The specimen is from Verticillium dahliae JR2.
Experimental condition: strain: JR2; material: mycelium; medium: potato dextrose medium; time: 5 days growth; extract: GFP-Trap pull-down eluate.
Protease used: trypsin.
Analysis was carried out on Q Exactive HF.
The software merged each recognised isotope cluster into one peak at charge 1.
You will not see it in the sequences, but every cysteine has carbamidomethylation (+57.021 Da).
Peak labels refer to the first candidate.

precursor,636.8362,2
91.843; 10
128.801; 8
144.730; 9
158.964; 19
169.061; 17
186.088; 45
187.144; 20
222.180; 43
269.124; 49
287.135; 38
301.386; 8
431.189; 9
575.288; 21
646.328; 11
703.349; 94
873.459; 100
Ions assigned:
mz,ion
575.288,y5
646.328,y6
703.349,y7
873.459,y9
186.088,b2
287.135,b3
169.061,b2-NH3
269.124,b3-H2O
Suggested sequence: GQTIGLGAGQQSR (99%)
Mods: none
Elemental formula: C51H89N19O19
Monoisotopic mass: 1271.6582 Da
Precursor mass error: -0.3 ppm
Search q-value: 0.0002
From protein: MGS-like domain-containing protein (BJF96_g4752, A0A2J8CVR0)
Position in protein: 440-452
Species: Verticillium dahliae
Stretches of unproven order: G1-Q2, G5-L6, G9-R13